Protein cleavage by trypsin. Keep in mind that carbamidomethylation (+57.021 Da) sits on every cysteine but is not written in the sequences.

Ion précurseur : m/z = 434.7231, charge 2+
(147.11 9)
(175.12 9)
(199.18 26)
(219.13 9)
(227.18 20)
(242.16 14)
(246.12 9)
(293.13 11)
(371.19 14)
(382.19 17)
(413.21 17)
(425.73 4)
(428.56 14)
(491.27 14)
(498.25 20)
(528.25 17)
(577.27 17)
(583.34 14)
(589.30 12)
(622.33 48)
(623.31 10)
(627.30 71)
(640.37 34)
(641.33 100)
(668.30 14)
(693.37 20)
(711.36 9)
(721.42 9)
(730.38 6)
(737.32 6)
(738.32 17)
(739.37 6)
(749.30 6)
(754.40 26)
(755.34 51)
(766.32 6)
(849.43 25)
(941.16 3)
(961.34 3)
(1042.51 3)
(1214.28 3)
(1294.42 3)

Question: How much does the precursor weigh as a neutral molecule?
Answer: Multiplying (m/z − 1.00728) by 2 gives a neutral mass of 867.432 Da.

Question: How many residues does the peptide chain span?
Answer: Peptide length = 7 residues.

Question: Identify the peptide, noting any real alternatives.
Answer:
  LQETYSK | 0.85

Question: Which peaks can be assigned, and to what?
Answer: y1 (147.11), b3 (371.19), p-18^2+ (425.73), y4 (498.25), y5 (627.30), y6-17 (738.32), y6 (755.34)

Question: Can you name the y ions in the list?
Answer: y1, y4, y5 and y6.

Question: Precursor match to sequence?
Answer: A theoretical m/z of 434.7242 puts the error at -2.5 ppm.

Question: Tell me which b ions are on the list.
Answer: b3.